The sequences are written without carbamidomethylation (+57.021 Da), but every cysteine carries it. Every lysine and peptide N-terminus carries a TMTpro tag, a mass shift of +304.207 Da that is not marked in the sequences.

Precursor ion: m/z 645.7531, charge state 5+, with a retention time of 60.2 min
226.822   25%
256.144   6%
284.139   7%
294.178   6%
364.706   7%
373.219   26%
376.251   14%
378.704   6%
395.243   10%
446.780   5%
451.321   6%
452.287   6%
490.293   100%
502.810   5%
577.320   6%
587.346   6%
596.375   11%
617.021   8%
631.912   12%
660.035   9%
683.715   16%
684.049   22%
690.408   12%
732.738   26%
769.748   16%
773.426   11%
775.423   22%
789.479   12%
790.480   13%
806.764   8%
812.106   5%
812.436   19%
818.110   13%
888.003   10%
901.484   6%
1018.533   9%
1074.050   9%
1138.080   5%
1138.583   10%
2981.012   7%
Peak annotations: 256.14 is int PW-CO, 284.14 is int PW, 376.25 is b(1)+, 446.78 is y(5)++, 451.32 is y(1)+, 490.29 is b(2)+, 587.35 is b(3)+, 617.02 is y(11)+++, 660.04 is y(12)+++, 683.72 is y(13)+++, 684.05 is y(13)+++ 13C, 732.74 is y(14)+++, 773.43 is b(4)+, 775.42 is y(15)+++, 818.11 is y(16)+++, 901.48 is b(5)+
First choice: ANPWQQFAETHNKGDRVEGK (high)
Mods: only the fixed ones
Molecular formula: C124[13C]21H225N35[15N]6O41
Calculated monoisotopic mass: 3223.7308 Da
Mass error: -0.5 ppm
Cleavages seen: 11 of 19
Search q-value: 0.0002
Measured neutral mass: 3223.729 Da
Stretches of unproven order: T10-D15, R16-G19

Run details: Digestion: trypsin. The instrument in this experiment was Orbitrap Fusion Lumos.